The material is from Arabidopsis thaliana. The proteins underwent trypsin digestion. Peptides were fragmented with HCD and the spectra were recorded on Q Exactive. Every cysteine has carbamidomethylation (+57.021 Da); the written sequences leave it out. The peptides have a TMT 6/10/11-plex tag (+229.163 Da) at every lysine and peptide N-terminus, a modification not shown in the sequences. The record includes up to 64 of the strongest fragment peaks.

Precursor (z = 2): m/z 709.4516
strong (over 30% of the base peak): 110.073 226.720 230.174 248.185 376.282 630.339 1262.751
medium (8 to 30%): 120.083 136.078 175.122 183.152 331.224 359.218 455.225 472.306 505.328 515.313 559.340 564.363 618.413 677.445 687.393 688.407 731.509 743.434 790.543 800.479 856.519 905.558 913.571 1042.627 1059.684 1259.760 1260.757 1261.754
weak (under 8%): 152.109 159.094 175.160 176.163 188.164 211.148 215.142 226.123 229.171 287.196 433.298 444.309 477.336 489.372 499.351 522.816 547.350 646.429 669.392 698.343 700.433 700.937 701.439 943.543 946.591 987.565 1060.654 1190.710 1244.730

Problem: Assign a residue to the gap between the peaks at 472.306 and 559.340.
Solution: The spacing of 87.034 matches serine (S), whose residue mass is 87.032.

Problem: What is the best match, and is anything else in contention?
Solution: ELSQLLEK - confident

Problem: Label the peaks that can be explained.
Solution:
  376.282 y1
  505.328 y2
  618.413 y3
  731.509 y4
  946.591 y6
  1059.684 y7
  359.218 b1
  472.306 b2
  559.340 b3
  687.393 b4
  800.479 b5
  913.571 b6
  1042.627 b7
  669.392 b4-H2O
  331.224 a1
  444.309 a2
  700.433 prec-H2O^2
  700.937 prec-NH3^2
  230.174 tag ion
  688.407 b4 isotope
  701.439 prec-NH3^2 isotope

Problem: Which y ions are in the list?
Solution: y1, y2, y3, y4, y6 and y7.

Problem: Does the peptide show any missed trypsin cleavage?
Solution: None present.

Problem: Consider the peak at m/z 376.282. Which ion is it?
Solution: Peak at m/z 376.282, assigned y1: the last residue (K), charge 1+.

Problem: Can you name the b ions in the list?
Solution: b1, b2, b3, b4, b5, b6 and b7.